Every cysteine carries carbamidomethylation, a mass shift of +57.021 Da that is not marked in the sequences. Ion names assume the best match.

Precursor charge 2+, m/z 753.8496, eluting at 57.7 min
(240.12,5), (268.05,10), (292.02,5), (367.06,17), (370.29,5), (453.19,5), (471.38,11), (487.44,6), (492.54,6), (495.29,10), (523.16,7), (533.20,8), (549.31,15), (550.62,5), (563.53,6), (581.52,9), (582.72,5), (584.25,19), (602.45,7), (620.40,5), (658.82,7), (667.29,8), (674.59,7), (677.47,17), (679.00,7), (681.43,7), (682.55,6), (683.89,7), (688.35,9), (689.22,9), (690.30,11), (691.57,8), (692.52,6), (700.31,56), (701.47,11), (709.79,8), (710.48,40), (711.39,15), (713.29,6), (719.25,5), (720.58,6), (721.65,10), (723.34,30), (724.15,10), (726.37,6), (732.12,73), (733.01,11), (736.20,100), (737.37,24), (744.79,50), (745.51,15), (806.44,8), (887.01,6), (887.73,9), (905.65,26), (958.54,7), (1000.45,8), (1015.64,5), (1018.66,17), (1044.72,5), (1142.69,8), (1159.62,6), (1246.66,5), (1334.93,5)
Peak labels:
| m/z | ion |
|---|---|
| 549.31 | y5 |
| 620.40 | y6 |
| 677.47 | y7 |
| 806.44 | y8 |
| 905.65 | y9 |
| 1018.66 | y10 |
| 701.47 | b6 |
| 958.54 | b9 |
| 1015.64 | b10 |
| 370.29 | b3-H2O |
| 471.38 | b4-H2O |
| 584.25 | b5-H2O |
| 744.79 | precursor-H2O++ |
Peptide matches:
  (+43.01)-ENTTIVEGAGETDK | 0.80
  something unlisted | 0.20
Neutral mass: 1505.685 Da

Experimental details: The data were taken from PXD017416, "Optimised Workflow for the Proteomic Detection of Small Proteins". The sample analysed here came from Bacillus subtilis subsp. subtilis str. 168. It compares small protein enrichment on small-pore solid phase material, alternative proteases to trypsin (Lys-C, Arg-C, chymotrypsin) and a proteogenomic search database, and applies the protocol to cells grown under 14 conditions. Experimental condition: strain: 168 trp+; material: cells; extract: Lys-C digest; method: LTQ Orbitrap Elite, CID. Proteolysis was carried out with trypsin. Fragmentation: CID. Fragment tolerance: 0.5 m/z.